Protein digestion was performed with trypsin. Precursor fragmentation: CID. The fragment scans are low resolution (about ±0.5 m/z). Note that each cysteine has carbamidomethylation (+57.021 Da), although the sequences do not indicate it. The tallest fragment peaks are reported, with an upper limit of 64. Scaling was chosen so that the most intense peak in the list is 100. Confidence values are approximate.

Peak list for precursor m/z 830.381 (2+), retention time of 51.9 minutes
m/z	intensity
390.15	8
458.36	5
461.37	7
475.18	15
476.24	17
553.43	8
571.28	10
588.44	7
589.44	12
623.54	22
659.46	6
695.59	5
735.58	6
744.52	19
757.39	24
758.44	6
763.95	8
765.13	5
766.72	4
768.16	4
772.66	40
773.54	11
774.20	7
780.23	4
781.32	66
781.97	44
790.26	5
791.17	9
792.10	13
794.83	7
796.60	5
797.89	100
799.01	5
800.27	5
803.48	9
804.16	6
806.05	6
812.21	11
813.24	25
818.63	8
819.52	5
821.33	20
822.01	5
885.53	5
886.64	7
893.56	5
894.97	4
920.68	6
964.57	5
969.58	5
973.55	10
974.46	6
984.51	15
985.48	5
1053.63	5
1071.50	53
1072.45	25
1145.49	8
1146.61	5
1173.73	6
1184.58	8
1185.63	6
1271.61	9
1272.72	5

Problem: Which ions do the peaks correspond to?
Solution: 390.15 is y4, 461.37 is y5 +A, 757.39 is y7 +S(+79.97)E, 984.51 is y9 +NL, 1071.50 is y10 +S, 1184.58 is y11 +I, 1271.61 is y12 +S, 744.52 is y14(2+) +SE, 476.24 is b5, 589.44 is b6 +I, 790.26 is b8 +SN, 659.46 is y7-H3PO4, 973.55 is y10-H3PO4, 1173.73 is y12-H3PO4, 458.36 is b5-H2O, 571.28 is b6-H2O, 885.53 is b9-H2O, 781.32 is precursor-H3PO4(2+), 821.33 is precursor-H2O(2+), 758.44 is y7+i, 974.46 is y10-H3PO4+i, 985.48 is y9+i, 1072.45 is y10+i, 1185.63 is y11+i, 1272.72 is y12+i

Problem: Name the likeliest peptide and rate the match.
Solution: {"TASESISNLS(+79.97)EAGSVK": "98%"}